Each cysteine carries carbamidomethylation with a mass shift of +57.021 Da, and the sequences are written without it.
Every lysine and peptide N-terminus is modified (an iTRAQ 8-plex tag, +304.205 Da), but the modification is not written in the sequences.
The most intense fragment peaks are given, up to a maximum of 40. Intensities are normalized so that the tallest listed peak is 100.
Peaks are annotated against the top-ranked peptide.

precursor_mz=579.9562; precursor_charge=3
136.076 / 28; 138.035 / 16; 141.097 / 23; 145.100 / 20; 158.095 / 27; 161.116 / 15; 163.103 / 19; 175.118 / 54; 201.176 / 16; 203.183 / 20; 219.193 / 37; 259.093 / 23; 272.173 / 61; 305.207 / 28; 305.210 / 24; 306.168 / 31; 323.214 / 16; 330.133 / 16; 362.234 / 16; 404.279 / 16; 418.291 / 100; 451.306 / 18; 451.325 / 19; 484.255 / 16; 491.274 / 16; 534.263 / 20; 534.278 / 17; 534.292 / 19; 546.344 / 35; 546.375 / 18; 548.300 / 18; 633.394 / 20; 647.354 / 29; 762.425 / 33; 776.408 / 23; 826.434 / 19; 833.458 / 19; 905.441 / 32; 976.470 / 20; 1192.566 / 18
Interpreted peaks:
175.118,y1
534.263,y4
647.354,y5
776.408,y6
905.441,y7
976.470,y8
1192.566,y10
418.291,b1
633.394,b3
762.425,b4
833.458,b5
158.095,y1-NH3
305.210,intact tag
Top candidate: LQSEAEEIVEMR
Match probability: 99%
Modified residues: only the fixed ones
Monoisotopic mass: 1736.8922 Da
Backbone bonds with an ion: 9 of 11
Neutral mass: 1736.847 Da

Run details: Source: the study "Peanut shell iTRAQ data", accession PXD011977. The sample material stems from Arachis hypogaea. Proteomic identification and quantitation of peanut shells under different treatment conditions. Samples were iTRAQ-labelled, pooled into two multiplexed sets, and each set was separated into high-pH reversed-phase fractions analysed by LC-MS/MS. Recorded for this sample: run type: fraction series; material: shell; extract: high-pH reversed-phase peptide fraction; itraq channels: mixed treatment conditions. Digested with trypsin. Data acquired on TripleTOF 5600.